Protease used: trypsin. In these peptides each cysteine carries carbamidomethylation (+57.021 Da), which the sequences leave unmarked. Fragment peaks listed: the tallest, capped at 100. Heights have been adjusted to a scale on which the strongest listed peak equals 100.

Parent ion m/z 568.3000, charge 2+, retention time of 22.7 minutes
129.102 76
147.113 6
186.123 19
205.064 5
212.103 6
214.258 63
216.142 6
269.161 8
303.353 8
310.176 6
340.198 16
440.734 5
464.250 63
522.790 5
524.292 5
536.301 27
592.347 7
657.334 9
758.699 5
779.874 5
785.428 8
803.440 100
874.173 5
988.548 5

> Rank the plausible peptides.
#1 M(ox)GKPNKPGYK - 0.99

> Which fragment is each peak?
129.102  y1-H2O
147.113  y1
186.123  GK internal
205.064  b2
212.103  PN internal
269.161  b3-CH4SO
310.176  y2
340.198  KPN internal
464.250  y4
536.301  p-CH4SO^2
592.347  y5
657.334  PNKPGY internal
803.440  y7
988.548  y9

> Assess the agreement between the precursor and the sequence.
The calculated m/z equals 568.3001; accordingly, the error equals -0.1 ppm.